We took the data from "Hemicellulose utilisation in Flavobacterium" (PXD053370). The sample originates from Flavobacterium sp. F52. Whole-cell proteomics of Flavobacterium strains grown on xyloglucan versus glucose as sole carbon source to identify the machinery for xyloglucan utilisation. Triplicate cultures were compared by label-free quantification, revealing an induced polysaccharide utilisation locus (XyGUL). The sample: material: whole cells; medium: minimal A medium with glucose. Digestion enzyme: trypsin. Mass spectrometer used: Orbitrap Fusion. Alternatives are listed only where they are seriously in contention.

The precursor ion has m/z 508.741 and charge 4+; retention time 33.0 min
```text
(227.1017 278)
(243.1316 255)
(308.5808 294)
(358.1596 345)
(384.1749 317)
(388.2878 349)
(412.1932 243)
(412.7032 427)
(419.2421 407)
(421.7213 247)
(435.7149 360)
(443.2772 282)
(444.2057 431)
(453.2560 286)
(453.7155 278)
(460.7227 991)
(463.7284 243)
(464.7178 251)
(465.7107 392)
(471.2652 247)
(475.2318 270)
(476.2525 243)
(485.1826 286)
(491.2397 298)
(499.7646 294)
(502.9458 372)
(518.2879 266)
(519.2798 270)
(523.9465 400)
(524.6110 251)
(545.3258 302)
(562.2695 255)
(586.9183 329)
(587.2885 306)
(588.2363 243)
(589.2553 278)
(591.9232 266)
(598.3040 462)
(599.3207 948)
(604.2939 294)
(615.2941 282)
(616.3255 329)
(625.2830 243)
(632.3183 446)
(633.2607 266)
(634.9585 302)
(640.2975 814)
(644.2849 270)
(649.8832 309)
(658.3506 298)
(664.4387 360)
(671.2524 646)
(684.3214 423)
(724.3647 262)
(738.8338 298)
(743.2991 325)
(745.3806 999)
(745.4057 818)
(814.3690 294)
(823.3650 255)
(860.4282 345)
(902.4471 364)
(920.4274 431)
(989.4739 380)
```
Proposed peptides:
1. LGVHMDMMKEDLNEIEK (confidence 90%)
Formula: C85H142N22O29S3
Calculated monoisotopic mass: 2030.9475 Da
Backbone bonds with an ion: 6 of 16
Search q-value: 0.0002
Neutral mass: 2030.935 Da
Order not fixed by the main ion series: G2-K9, E14-K17
Peak labels: y4 = 518.2879, y5 = 632.3183, y6 = 745.4057, y7 = 860.4282, y8 = 989.4739, y16³⁺ = 640.2975, b11²⁺ = 644.2849, y5-NH3 = 615.2941, y7-H2O²⁺ = 421.7213, y12-H2O²⁺ = 738.8338